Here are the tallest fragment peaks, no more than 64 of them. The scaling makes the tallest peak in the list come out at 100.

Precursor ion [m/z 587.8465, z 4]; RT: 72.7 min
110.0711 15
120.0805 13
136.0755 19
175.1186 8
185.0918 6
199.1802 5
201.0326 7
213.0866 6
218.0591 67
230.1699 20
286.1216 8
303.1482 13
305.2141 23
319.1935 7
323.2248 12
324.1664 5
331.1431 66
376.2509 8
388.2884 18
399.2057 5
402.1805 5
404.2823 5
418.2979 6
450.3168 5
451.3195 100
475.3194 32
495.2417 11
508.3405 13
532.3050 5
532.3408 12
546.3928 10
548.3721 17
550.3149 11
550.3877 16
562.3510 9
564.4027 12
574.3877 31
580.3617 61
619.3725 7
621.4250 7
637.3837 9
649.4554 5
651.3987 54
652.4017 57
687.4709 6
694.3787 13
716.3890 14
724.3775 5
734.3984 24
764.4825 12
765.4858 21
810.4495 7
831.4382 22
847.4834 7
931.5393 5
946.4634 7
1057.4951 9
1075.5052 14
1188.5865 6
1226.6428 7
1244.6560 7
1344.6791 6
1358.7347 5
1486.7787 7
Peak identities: y(1) (451.3195), y(2) (548.3721), b(1) (376.2509), b(3) (550.3149), b(5) (734.3984), b(6) (847.4834), b(3)-H2O (532.3050), b(5)-H2O (716.3890), Imm-F (120.0805), intact tag (305.2141)
Match: (tmtpro)-ASSPSLFSTEGK(tmtpro)PK(tmtpro) [fairly confident, 90%]
Precursor error: -0.0 ppm
Share of listed intensity explained: 21%
Bonds covered: 6 of 13
Source protein: SH3 domain-containing kinase-binding protein 1 (Sh3kbp1, Q8R550)
Organism: Mus musculus
Measured neutral mass: 2347.357 Da
Order not shown by the fragments: P4-S5, F7-K12

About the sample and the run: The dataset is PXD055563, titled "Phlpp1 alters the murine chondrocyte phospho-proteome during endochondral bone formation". The sample was prepared from Mus musculus. Sample details: material: chondrocytes; extract: total protein (unenriched); fraction: 04. Protease for the digest: trypsin. The mass spectrometer was Orbitrap Fusion Lumos.